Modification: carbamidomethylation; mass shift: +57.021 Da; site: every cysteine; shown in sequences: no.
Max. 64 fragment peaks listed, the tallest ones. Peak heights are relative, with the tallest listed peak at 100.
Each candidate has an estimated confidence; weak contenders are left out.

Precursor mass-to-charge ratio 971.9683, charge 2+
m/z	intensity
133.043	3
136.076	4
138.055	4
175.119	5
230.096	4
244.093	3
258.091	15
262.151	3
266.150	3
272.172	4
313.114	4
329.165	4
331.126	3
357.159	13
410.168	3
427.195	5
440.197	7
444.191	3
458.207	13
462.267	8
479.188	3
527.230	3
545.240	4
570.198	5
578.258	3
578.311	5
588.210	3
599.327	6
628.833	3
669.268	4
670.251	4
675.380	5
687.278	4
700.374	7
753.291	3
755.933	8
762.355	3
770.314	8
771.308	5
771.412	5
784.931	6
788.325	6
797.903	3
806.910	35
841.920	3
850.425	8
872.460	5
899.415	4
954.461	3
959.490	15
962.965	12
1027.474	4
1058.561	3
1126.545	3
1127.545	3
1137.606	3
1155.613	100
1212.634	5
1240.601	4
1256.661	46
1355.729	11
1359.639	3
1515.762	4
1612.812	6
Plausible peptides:
  ENSPCVTPVSTATHSLSR - 99%
Precursor error: +0.3 ppm | Bond coverage: 15 of 17 | From protein: Retinoblastoma-like protein 2 (RBL2, Q08999) | Protein positions: 411-428 | Residues the ladder does not order: E1-N2, S15-L16
Peaks accounted for: imm(C(cam)) 133.04; y1 175.12; internal PC-CO 230.10; b2 244.09; internal PC 258.09; y2 262.15; b3-H2O 313.11; b3 331.13; internal PCV 357.16; b4-H2O 410.17; internal SPCV 444.19; internal PCVT 458.21; y4 462.27; b5-H2O 570.20; y11++ 578.31; b5 588.21; y5 599.33; y12++ 628.83; b6-H2O 669.27; b6-NH3 670.25; b6 687.28; y6 700.37; b7-H2O 770.31; y7 771.41; b7 788.33; y15-H2O++ 797.90; y15++ 806.91; y16-NH3++ 841.92; y16++ 850.43; y8 872.46; y9 959.49; prec-H2O++ 962.97; y10 1058.56; y11-H2O 1137.61; y11 1155.61; y12 1256.66; y13 1355.73; y14 1515.76; y15 1612.81
Likely also present: STYCATMVQHCEALNR (2+), giving y6 762.36; y7 899.42; y8 1027.47; y9 1126.55

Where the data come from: Taxon: Homo sapiens. Sample conditions: material: bladder tissue; method: LC-MS/MS, Q Exactive HF. Proteins were cut into peptides with trypsin. The fragmentation method was HCD.